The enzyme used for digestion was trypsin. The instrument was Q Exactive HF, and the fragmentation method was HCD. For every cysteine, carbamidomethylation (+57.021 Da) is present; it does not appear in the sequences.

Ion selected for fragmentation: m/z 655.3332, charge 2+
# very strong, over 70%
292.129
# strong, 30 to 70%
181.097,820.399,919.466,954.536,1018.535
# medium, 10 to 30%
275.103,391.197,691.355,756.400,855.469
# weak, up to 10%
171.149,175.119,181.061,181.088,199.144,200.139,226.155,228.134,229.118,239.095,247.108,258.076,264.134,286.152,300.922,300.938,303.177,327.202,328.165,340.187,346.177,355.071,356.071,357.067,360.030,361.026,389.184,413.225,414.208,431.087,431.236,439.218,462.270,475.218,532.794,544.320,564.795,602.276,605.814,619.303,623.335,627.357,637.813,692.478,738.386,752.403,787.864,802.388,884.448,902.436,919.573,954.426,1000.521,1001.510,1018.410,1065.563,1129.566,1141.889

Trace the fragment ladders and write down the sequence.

At charge 2+, a precursor m/z of 655.3332 gives a neutral mass of 1308.652 Da.

y ions, from the C-terminus, starting at water plus a proton (19.018):
y1 175.119: +156.101 = R
y2 303.177: +128.058 = Q
y3 431.236: +128.059 = Q
y4 544.320: +113.084 = L/I
y5 691.355: +147.035 = M(+15.99)
y6 820.399: +129.044 = E
y7 919.466: +99.067 = V
y8 1018.535: +99.069 = V
Last y -> MH+ (whole peptide): 291.12 = tentatively Q + Y, order unknown

We read the b series from the N-terminus, starting from a proton (1.007):
b2 292.129: +291.122 = tentatively Q + Y, order unknown
b3 391.197: +99.068 = V
b5 619.303: +228.106 = tentatively D + L/I, or E + V, or M + P, order unknown

Combined: {291.122}VVEM(ox)LQQR. These steps give only the mass of each gap. L is written for L/I.

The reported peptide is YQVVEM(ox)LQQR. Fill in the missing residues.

Gap 291.122 -> YQ (291.122)
Its calculated mass is 1308.650 Da, and the precursor gives 1308.652.

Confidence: 99%
Fragment ions: 175.119 is y1 +R | 303.177 is y2 +Q | 431.236 is y3 +Q | 544.320 is y4 +L | 691.355 is y5 +M(ox) | 820.399 is y6 +E | 919.466 is y7 +V | 1018.535 is y8 +V | 292.129 is b2 +YQ | 391.197 is b3 +V | 619.303 is b5 +VE | 286.152 is y2-NH3 | 413.225 is y3-H2O | 414.208 is y3-NH3 | 627.357 is y5-CH4SO | 756.400 is y6-CH4SO | 802.388 is y6-H2O | 855.469 is y7-CH4SO | 902.436 is y7-NH3 | 954.536 is y8-CH4SO | 1000.521 is y8-H2O | 1001.510 is y8-NH3 | 1129.566 is y9-NH3 | 564.795 is y9-H2O^2 | 275.103 is b2-NH3 | 602.276 is b5-NH3 | 264.134 is a2 | 623.335 is parent-CH4SO^2 | 171.149 is internal VV-CO | 199.144 is internal VV | 200.139 is internal QV-CO | 228.134 is internal QV | 229.118 is internal VE | 327.202 is internal QVV | 389.184 is internal M(ox)LQ